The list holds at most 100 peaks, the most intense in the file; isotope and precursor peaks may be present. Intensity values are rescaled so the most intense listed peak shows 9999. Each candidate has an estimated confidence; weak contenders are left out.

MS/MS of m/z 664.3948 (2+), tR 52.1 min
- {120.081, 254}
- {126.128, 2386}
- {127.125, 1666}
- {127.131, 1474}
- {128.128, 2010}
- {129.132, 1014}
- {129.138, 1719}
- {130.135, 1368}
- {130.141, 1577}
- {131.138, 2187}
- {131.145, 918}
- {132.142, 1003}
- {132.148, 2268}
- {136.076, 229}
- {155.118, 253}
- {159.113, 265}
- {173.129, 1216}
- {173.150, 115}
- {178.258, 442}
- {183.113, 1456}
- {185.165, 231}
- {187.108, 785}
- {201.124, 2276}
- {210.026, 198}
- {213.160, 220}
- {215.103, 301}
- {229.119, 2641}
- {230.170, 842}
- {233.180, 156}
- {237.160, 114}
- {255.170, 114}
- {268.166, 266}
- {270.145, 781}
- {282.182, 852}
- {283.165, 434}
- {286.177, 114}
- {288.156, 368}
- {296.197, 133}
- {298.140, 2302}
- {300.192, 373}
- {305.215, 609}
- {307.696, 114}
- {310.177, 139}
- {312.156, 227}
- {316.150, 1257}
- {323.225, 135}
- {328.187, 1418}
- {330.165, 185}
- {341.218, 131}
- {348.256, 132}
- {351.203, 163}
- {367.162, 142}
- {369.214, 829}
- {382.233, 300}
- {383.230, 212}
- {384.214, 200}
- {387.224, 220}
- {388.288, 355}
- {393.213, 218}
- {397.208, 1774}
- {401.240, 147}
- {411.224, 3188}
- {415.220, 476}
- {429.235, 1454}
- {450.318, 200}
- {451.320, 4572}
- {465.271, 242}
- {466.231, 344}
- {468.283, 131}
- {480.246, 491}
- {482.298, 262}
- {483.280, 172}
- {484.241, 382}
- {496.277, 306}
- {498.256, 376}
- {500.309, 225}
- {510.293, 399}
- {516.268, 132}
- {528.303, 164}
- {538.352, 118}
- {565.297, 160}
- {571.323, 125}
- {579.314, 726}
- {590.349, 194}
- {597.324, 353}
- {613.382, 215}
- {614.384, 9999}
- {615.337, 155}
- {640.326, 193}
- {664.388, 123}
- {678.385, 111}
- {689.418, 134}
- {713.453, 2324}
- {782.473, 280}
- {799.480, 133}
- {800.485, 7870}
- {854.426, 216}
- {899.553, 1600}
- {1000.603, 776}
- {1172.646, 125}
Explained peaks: 451.320: y1 +K[TMTpro]; 614.384: y2 +Y; 713.453: y3 +V; 800.485: y4 +S; 899.553: y5 +V; 1000.603: y6 +T; 229.119: b2 +ID; 328.187: b3 +V; 429.235: b4 +T; 528.303: b5 +V; 615.337: b6 +S; 782.473: y4-H2O; 310.177: b3-H2O; 411.224: b4-H2O; 510.293: b5-H2O; 597.324: b6-H2O; 201.124: a2; 300.192: a3; 401.240: a4; 500.309: a5; 159.113: int VS-CO; 187.108: int VS; 215.103: int DV; 268.166: int VSV-H2O; 270.145: int TVS-H2O; 286.177: int VSV; 288.156: int TVS; 298.140: int DVT-H2O; 316.150: int DVT; 387.224: int VTVS; 415.220: int DVTV; 136.076: imm. Y; 305.215: whole tag; 126.128: reporter; 127.125: reporter; 127.131: reporter; 128.128: reporter; 129.132: reporter; 129.138: reporter; 130.135: reporter; 130.141: reporter; 131.138: reporter; 131.145: reporter; 132.142: reporter; 132.148: reporter
Best candidate: IDVTVSVYK[TMTpro] (99%)
Elemental formula: C55[13C]7H103N11[15N]2O18 | Calculated mass: 1326.7720 Da | Mass error: +2.3 ppm | Backbone bonds with an ion: 7 of 8 | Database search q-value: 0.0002 | Protein match: Myomesin 2 (Myom2, Q14BI5) | Taxon: Mus musculus | Measured neutral mass: 1326.775 Da

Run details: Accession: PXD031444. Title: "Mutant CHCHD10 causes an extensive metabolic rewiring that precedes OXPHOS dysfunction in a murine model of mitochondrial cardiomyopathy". The sample originates from Mus musculus. Experimental condition: material: heart. Digestion protease: trypsin. Peptides were fragmented with HCD and the spectra were recorded on Orbitrap Fusion Lumos.